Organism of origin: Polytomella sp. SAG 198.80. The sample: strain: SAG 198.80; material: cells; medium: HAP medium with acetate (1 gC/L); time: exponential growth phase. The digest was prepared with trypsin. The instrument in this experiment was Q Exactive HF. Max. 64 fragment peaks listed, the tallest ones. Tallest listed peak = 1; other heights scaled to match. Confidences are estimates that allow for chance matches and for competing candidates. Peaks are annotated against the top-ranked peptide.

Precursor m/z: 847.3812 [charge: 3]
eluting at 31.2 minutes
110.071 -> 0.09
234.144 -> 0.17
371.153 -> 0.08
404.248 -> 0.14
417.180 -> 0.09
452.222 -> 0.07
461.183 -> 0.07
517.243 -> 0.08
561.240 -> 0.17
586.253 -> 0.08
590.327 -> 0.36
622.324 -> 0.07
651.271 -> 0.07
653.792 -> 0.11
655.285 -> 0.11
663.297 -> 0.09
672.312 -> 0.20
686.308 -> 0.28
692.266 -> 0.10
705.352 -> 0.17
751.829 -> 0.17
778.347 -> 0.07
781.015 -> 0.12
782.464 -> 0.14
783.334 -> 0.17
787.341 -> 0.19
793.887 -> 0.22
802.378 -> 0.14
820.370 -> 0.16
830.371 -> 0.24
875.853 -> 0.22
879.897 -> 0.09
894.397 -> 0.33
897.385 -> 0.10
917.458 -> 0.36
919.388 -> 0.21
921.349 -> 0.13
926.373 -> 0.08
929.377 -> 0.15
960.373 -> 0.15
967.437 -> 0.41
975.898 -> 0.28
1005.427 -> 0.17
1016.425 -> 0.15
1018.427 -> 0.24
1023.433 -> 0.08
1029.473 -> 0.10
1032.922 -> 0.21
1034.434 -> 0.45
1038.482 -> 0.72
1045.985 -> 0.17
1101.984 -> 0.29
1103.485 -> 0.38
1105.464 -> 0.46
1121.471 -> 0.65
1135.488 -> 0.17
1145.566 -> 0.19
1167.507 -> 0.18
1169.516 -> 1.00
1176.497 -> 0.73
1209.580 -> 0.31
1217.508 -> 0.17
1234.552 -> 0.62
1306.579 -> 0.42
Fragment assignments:
y2 +SK: 234.144
y4 +GI: 404.248
y5 +W: 590.327
y6 +D: 705.352
y7 +D: 820.370
y8 +F: 967.437
y9 +A: 1038.482
y10 +M: 1169.516
y11 +H: 1306.579
y11^2: 653.792
y15^2: 879.897
y19^2: 1101.984
b4: 452.222
b6 +GL: 622.324
b10: 1121.471
b10^2: 561.240
b11 +L: 1234.552
b12^2 +H: 686.308
b13^2 +M: 751.829
b14^2 +A: 787.341
b17^2 +FDD: 975.898
y7-H2O: 802.378
b14-H2O^2: 778.347
imm. H: 110.071
Match: VTHNGLC[Carbamidomethyl]HSDLHMAFDDWGISK 0.99
Modified residues: carbamidomethylation on C7 | Formula: C110H162N32O34S2 | Precursor error: -6.1 ppm | Matched intensity: 47% | Backbone bonds with an ion: 14 of 21 | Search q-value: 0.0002 | Protein match: Enoyl reductase (ER) domain-containing protein (PPAR00522_LOCUS15430, A0A7S0VAU5) | Order not shown by the fragments: V1-H3, G5-L6, H8-D10, G19-I20, S21-K22